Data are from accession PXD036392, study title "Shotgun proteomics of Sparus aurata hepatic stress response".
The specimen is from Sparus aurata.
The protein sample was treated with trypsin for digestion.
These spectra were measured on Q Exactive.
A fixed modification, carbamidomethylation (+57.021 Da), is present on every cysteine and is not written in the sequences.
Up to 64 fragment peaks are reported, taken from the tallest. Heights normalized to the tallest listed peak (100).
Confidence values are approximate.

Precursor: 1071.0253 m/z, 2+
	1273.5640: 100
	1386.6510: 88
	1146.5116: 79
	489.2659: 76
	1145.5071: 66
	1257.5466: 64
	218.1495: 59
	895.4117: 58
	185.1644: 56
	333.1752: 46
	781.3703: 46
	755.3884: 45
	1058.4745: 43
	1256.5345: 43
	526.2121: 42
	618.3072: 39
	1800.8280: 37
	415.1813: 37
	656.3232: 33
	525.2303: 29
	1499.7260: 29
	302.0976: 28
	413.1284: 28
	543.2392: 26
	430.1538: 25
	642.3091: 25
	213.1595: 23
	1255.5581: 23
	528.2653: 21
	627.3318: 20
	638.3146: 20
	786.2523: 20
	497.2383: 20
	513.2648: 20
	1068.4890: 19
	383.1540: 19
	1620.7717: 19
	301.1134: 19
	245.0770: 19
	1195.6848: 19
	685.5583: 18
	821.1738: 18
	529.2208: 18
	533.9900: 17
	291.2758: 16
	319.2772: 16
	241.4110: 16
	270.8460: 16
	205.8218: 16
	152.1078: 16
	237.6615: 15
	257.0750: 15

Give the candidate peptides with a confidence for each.
* IVQGDELIQSYNYEGVDAK [99%]

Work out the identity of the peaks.
1273.5640 [y11], 1386.6510 [y12], 1146.5116 [y10 M+1], 489.2659 [y5], 1145.5071 [y10], 1257.5466 [y11-NH3 M+1], 218.1495 [y2], 895.4117 [y8], 185.1644 [a2], 333.1752 [y3], 781.3703 [y7], 755.3884 [b7], 1058.4745 [y9], 1256.5345 [y11-NH3], 618.3072 [y6], 1800.8280 [y16], 415.1813 [int. GDEL], 1499.7260 [y13], 302.0976 [int. GDE], 430.1538 [int. QGDE], 642.3091 [b6], 213.1595 [b2], 1255.5581 [y11-H2O], 513.2648 [b5], 301.1134 [int. QGD], 245.0770 [int. DE]

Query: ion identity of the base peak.
Peak m/z 1273.5640 -> y11: the last 11 residues (QSYNYEGVDAK), charge 1+.